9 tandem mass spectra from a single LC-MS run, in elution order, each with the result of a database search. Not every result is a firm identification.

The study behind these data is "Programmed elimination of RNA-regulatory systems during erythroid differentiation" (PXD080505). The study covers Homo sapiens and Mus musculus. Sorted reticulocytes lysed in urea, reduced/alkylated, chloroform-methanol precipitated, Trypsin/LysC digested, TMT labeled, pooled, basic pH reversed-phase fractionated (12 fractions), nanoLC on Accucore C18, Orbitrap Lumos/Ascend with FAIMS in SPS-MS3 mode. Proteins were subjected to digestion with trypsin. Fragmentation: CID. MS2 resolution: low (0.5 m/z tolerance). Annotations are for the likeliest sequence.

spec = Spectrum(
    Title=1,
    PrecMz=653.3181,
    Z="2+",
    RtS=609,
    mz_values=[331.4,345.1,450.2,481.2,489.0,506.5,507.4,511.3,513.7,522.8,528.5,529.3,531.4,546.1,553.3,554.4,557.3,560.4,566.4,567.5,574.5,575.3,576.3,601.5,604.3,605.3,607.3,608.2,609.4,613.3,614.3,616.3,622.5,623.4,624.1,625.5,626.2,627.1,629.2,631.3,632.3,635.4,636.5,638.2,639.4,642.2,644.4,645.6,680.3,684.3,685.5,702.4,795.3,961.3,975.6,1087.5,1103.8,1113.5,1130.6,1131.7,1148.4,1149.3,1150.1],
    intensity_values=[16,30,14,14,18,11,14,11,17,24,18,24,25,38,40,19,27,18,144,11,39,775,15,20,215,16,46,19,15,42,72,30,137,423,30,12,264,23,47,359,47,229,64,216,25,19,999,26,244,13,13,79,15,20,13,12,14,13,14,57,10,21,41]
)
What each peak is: 680.3 y6, 626.2 b4, 1131.7 b9, 345.1 y3-H2O, 531.4 y5-H2O, 644.4 precursor-H2O++, 627.1 b4 isotope
What it could be:
1) (+229.16)-TASDMVSTSR and a sodium ion in place of a proton (+21.982 Da), position not fixed by the fragments (strong, 90%)
Precursor neutral mass: 1304.622 Da

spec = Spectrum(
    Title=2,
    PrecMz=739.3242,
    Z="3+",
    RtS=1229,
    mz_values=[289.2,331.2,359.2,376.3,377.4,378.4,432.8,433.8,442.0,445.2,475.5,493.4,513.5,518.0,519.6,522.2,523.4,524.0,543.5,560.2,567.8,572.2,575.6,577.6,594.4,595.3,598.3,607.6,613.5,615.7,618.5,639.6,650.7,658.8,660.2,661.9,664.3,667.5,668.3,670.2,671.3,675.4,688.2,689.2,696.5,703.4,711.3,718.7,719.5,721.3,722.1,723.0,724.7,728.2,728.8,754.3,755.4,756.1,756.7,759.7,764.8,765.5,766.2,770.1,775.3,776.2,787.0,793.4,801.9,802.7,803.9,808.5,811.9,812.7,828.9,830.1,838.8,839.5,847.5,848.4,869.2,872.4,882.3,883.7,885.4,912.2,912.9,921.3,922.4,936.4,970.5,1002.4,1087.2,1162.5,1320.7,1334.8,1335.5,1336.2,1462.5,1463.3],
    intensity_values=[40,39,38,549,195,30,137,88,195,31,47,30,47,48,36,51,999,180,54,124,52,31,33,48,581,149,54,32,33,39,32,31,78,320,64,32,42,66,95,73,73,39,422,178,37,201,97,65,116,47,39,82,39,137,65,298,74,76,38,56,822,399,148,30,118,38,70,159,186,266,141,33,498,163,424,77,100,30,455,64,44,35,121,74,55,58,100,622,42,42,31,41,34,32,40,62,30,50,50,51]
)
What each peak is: 376.3 y1, 523.4 y2, 594.4 y3, 754.3 y4, 882.3 y5, 442.0 y5++, 764.8 y11++, 828.9 y12++, 872.4 y13++, 289.2 b2, 560.2 b5, 688.2 b6, 1002.4 b9, 1162.5 b10, 1462.5 b13, 811.9 b14++, 847.5 b15++, 658.8 b12-H2O++, 723.0 b13-H2O++, 377.4 y1 isotope, 595.3 y3 isotope, 689.2 b6 isotope, 755.4 y4 isotope, 1463.3 b13 isotope
What it could be:
1) QC(+57.02)SPSQGPC(+57.02)C(+57.02)TAQC(+57.02)AFK(+229.16) (very strong, 99%)
Calculated mass: 2214.9482 Da
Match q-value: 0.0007
Precursor neutral mass: 2214.951 Da
Order not shown by the fragments: Q1-C2, S3-P4, G7-C9, T11-A12

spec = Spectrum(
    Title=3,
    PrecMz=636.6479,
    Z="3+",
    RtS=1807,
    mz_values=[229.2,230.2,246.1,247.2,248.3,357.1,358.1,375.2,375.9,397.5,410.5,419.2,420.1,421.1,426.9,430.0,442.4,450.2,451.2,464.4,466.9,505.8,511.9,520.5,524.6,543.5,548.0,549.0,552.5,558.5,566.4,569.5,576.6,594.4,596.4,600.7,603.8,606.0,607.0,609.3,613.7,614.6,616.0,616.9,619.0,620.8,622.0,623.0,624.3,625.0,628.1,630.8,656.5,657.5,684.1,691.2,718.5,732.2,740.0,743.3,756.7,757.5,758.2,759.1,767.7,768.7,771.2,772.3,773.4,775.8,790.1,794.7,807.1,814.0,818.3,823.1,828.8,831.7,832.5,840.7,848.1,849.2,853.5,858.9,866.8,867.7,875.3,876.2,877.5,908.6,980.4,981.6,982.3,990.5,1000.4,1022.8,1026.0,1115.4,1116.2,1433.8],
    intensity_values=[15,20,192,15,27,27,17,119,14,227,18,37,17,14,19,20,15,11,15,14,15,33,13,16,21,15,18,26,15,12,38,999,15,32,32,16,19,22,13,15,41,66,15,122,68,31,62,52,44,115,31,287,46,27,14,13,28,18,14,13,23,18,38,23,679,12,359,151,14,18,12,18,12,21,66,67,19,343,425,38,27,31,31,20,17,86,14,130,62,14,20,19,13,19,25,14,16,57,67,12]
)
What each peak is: 246.1 y2, 375.2 y3, 397.5 y7++, 656.5 b4, 767.7 b13++, 831.7 b14++, 867.7 b15++, 357.1 y3-H2O, 823.1 b14-H2O++, 630.8 precursor-H2O+++
What it could be:
1) (+229.16)-EALLSSAVDHGSDEAR + a sodium ion in place of a proton (+21.982 Da) (site open) (strong, 90%)
Precursor neutral mass: 1906.922 Da

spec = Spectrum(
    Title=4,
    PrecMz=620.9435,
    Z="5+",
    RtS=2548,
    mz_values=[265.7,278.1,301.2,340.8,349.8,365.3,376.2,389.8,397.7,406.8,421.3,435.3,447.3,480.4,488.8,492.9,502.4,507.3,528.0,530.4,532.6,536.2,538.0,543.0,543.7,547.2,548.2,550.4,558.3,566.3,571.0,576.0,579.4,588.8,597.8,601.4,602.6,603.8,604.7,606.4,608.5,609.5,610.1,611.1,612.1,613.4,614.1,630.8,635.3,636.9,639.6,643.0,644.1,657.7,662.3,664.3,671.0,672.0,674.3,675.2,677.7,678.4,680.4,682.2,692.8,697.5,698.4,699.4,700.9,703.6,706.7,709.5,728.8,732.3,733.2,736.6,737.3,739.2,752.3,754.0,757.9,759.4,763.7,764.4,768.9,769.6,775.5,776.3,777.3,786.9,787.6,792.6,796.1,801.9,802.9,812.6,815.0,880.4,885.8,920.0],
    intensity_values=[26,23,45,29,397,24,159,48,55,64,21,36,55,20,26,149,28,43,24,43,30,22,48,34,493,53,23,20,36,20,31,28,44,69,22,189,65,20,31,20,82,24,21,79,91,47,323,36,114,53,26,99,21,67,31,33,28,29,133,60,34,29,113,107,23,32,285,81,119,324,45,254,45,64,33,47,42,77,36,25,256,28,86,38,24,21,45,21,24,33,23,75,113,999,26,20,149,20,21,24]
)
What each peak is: 376.2 y1, 447.3 y2, 530.4 y3, 601.4 y4, 698.4 y5, 349.8 y5++, 547.2 b3, 732.3 b5, 492.9 b7++, 815.0 b11++, 543.7 b11+++, 614.1 b13+++, 709.5 b16+++, 801.9 b18+++, 643.0 b14+++ or y14-NH3+++, 680.4 y5-H2O or b15+++, 548.2 b3 isotope, 699.4 y5 isotope, 733.2 b5 isotope
What it could be:
1) (+229.16)-TSEANHDSSLK(+229.16)PLSISYNPAT(-18.01)AK(+229.16) (strong, 90%)
Calculated mass: 3099.6809 Da
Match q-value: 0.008
Precursor neutral mass: 3099.681 Da
Order not shown by the fragments: T1-E3, A4-N5, H6-D7, S8-K11, P12-L13, S14-S16, Y17-N18

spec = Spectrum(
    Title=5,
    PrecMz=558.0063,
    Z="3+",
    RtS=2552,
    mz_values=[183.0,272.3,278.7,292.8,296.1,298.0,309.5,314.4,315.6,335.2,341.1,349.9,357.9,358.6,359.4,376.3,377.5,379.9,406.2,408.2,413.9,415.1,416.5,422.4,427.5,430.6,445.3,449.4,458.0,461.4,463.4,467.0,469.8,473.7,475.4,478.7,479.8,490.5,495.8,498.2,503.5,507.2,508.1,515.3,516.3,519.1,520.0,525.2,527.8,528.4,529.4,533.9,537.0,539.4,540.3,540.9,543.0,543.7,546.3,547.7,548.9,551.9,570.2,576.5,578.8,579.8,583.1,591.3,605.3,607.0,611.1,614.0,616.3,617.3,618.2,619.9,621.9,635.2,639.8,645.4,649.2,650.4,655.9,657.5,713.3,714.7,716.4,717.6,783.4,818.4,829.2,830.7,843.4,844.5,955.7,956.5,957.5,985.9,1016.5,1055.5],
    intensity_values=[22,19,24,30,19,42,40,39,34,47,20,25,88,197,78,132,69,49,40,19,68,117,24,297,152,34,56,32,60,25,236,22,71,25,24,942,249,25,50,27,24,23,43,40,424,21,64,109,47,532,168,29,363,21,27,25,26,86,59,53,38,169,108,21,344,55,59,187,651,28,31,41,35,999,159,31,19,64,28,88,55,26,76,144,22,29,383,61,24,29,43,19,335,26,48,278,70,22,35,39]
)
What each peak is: 376.3 y1, 445.3 y2, 516.3 y3, 617.3 y4, 716.4 y5, 358.6 y5++, 415.1 y6++, 657.5 b4, 357.9 b5++, 843.4 b6, 422.4 b6++, 956.5 b7, 478.7 b7++, 1055.5 b8, 528.4 b8++, 578.8 b9++, 605.3 b10-H2O++, 570.2 b9-H2O++ or b9-NH3++, 618.2 y4 isotope, 844.5 b6 isotope, 957.5 b7 isotope
What it could be:
1) (+229.16)-SLVQGELVTAS(-18.01)K(+229.16) (very weak, 25%)
2) (+229.16)-SLVQGELVT(-18.01)ASK(+229.16) (very weak, 15%)
Precursor neutral mass: 1670.997 Da

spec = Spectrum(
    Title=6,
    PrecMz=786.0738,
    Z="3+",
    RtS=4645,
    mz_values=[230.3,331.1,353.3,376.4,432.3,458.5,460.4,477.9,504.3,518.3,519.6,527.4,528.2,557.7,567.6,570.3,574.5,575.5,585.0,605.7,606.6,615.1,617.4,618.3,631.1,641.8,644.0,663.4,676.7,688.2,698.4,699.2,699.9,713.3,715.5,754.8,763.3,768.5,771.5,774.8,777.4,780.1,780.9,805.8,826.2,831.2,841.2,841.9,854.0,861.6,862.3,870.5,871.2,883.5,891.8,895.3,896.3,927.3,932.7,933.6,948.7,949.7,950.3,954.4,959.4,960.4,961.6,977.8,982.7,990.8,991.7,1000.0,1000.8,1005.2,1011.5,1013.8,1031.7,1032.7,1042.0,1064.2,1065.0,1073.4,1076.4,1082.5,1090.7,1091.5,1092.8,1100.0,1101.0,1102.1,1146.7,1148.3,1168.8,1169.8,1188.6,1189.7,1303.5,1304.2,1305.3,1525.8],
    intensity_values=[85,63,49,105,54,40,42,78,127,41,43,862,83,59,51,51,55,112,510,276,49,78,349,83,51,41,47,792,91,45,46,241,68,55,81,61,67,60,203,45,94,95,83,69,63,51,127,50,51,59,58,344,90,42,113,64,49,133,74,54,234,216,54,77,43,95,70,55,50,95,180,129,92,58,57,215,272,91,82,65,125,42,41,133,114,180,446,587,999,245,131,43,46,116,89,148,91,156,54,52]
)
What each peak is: none
What it could be: unassigned
Precursor neutral mass: 2355.200 Da

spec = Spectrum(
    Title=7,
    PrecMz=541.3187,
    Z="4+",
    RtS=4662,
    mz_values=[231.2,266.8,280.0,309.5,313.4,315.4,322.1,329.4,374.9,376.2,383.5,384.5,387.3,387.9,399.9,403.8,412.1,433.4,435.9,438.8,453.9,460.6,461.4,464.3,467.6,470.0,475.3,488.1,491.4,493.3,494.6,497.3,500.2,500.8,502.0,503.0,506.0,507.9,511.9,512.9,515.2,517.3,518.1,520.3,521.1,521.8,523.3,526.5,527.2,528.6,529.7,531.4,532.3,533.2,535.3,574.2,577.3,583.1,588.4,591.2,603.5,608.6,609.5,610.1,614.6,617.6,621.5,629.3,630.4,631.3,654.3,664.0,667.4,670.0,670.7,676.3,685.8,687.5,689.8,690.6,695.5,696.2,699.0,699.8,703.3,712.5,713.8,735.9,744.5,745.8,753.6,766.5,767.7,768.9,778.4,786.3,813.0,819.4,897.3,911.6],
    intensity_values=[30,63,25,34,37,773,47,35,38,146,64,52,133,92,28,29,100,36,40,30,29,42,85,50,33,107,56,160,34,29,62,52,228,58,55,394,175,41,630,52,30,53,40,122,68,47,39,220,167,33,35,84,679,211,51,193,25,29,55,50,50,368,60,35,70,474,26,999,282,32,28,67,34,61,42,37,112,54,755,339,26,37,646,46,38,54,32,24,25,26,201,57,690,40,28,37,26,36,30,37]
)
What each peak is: 532.3 y4, 629.3 y5, 315.4 y5++, 766.5 y6, 387.3 b3++, 574.2 b6++, 617.6 b7++, 699.0 b8++, 767.7 b9++, 533.2 y4 isotope, 630.4 y5 isotope
What it could be:
1) (+229.16)-K(+229.16)ADFILSYHPPIFR (very strong, 99%)
Calculated mass: 2161.2454 Da
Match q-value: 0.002
Precursor neutral mass: 2161.246 Da
Order not shown by the fragments: K1-D3, F4-L6, P11-R14

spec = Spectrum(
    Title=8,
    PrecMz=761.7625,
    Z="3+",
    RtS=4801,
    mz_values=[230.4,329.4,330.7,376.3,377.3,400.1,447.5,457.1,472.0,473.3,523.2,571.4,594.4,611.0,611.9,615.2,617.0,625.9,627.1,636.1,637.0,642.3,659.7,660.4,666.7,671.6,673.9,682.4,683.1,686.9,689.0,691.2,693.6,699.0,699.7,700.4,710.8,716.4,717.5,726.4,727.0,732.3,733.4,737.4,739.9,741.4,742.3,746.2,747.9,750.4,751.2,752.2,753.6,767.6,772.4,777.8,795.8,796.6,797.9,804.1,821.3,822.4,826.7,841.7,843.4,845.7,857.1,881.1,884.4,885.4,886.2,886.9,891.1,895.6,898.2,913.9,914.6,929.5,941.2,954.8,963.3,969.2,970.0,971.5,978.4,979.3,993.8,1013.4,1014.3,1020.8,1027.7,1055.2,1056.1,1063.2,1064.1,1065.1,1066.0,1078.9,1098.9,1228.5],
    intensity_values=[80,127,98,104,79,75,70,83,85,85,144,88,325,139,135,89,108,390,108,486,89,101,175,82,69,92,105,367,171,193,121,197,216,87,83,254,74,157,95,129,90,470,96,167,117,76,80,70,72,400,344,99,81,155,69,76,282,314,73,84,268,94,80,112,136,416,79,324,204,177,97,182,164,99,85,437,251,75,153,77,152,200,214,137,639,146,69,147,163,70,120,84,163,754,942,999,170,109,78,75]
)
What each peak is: none
What it could be: none found
Precursor neutral mass: 2282.266 Da

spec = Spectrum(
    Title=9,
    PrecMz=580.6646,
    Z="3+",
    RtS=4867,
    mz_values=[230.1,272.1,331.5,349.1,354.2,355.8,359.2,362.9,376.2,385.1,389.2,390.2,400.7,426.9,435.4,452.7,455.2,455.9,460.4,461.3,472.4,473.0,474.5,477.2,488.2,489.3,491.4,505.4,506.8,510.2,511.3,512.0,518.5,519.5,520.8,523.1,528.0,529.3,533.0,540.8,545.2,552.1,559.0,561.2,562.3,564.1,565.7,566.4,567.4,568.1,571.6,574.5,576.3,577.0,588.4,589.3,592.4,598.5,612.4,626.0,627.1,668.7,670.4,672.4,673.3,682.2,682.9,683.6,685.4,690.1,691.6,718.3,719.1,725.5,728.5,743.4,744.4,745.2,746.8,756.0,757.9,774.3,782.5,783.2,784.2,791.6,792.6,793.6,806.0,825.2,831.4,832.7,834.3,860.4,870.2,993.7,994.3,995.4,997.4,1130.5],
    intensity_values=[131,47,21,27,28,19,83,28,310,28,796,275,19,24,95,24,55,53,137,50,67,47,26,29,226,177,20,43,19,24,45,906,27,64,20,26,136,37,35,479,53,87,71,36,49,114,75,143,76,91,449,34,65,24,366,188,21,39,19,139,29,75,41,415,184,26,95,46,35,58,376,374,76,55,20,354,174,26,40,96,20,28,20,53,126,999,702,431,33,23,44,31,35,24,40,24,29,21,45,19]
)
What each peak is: 376.2 y1, 489.3 y2, 588.4 y3, 725.5 y4, 512.0 y7++, 576.3 y8++, 691.6 y10++, 359.2 b1, 718.3 b4, 831.4 b5, 719.1 b4 isotope
What it could be:
1) (+229.16)-ETEEILADVLK(+229.16) with a sodium ion in place of a proton (+21.982 Da); the site is not settled (strong, 90%)
Precursor neutral mass: 1738.972 Da